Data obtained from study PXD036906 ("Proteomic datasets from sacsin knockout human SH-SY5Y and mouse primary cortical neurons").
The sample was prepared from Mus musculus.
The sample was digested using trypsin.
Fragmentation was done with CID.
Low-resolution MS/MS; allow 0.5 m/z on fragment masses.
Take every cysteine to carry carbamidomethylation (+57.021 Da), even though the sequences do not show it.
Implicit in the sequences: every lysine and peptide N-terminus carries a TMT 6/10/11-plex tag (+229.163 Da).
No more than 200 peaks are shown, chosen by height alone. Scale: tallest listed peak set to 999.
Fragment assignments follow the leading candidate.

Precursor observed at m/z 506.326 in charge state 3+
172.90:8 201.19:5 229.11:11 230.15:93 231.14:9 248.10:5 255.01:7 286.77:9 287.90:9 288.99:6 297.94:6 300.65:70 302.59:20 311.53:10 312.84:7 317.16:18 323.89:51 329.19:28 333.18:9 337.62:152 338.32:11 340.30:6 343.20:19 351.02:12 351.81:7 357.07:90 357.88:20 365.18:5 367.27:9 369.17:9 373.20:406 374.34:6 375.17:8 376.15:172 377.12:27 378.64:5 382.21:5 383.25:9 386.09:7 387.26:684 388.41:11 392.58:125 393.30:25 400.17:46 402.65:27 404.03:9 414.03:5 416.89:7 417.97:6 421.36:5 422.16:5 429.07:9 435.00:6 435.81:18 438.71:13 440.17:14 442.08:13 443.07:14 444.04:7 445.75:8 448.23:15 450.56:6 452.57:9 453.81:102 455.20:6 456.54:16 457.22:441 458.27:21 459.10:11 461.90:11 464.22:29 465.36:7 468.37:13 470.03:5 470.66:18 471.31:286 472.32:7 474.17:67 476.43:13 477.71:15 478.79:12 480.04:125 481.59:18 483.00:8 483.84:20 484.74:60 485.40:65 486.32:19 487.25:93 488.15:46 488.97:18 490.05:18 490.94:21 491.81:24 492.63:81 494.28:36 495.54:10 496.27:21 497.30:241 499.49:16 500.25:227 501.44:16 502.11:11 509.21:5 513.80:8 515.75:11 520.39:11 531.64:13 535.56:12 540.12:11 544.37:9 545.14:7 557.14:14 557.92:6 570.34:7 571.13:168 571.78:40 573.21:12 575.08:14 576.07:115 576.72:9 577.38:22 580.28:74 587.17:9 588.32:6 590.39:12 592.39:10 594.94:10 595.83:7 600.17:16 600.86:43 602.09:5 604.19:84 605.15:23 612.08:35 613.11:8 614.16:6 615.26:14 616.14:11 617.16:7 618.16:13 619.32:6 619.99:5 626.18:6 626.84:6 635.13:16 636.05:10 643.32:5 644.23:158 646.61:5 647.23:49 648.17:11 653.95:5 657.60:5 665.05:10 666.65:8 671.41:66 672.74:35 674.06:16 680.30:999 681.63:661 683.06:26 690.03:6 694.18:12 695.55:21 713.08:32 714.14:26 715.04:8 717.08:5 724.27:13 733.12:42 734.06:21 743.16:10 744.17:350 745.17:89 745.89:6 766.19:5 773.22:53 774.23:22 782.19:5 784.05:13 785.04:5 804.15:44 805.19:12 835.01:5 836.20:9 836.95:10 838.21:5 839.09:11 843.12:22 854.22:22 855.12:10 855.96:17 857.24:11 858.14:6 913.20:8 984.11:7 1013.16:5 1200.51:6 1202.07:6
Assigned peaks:
y(1) +K	376.15
y(3) +AE	576.07
y(4) +A	647.23
y(5) +P	744.17
y(5)^2	373.20
y(7)^2 +KV	600.86
b(2)^2 +SK	337.62
b(3) +V	773.22
b(3)^2	387.26
b(5)^2 +PA	471.31
b(7)^2 +AE	571.13
y(2)-18	487.25
prec-18^3	500.25
y(1) M+1	377.12
y(4) M+1	648.17
y(5) M+1	745.17
b(3) M+1	774.23
Top candidate: SKVPAAEK
Assignment confidence: 99%
Calculated mass: 1515.9593 Da; Explained intensity: 34%; Backbone bonds with an ion: 6 of 7; Source protein: Adenomatous polyposis coli protein (Apc, Q61315); Residues: 1454-1461